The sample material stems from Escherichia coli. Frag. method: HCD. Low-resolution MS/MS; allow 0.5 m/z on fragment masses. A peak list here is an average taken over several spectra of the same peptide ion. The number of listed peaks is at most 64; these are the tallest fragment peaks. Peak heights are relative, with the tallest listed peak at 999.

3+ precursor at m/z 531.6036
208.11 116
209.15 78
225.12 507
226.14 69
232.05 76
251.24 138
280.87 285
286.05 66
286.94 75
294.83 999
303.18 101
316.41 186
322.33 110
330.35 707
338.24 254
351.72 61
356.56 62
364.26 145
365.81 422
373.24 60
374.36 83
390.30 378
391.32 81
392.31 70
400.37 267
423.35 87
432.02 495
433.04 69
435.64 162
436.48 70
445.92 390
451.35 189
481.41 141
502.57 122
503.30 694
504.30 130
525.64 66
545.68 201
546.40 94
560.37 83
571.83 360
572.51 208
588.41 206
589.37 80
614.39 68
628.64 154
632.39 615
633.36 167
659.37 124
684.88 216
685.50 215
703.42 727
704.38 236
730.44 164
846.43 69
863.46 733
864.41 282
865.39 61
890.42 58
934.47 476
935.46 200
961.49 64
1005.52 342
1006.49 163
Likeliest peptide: SHLLHAAC[+57.0215]AELSQR
ID confidence: 99%
Calculated mass: 1591.7889 Da
Intensity explained: 81%
Organism: Escherichia coli
Assigned peaks:
225.12 → b2
294.83 → b5++
303.18 → y2
330.35 → b6++
338.24 → b3
364.26 → b10+++
365.81 → b7++
373.24 → y3-NH3
390.30 → y3
391.32 → y3 M+1
423.35 → a4 or y7-H2O++
432.02 → y7++
445.92 → b8++
451.35 → b4
481.41 → b9++
503.30 → y4
504.30 → y4 M+1
525.64 → p-H2O+++
545.68 → b10++
560.37 → a5
571.83 → y10++
588.41 → b5
589.37 → b5 M+1
614.39 → y5-H2O
628.64 → y11++
632.39 → y5
633.36 → y5 M+1
659.37 → b6
684.88 → y12++
703.42 → y6
704.38 → y6 M+1
730.44 → b7
846.43 → y7-NH3
863.46 → y7
864.41 → y7 M+1
890.42 → b8
934.47 → y8
935.46 → y8 M+1
961.49 → b9
1005.52 → y9
1006.49 → y9 M+1